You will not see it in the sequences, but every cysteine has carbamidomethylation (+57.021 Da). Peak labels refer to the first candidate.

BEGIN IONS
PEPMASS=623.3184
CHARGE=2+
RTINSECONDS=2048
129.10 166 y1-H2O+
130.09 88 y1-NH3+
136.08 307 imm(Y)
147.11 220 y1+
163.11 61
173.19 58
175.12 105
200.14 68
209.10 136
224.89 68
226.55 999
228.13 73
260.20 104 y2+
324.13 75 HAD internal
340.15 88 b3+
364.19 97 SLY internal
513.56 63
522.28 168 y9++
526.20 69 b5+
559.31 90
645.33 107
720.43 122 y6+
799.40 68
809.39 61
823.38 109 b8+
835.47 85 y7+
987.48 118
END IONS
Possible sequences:
#1 MAHADPSLYIK: 0.99
PTMs: none | Formula: C56H88N14O16S | Precursor error: -0.1 ppm | Matched intensity: 45% | From protein: Epoxide hydrolase N-terminal domain-containing protein (FOMPIDRAFT_1030016, S8FI21)

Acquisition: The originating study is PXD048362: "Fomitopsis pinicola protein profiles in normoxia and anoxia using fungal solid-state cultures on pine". Taxon: Fomitopsis pinicola. The digestion used trypsin. Instrument of acquisition: Orbitrap Exploris 480.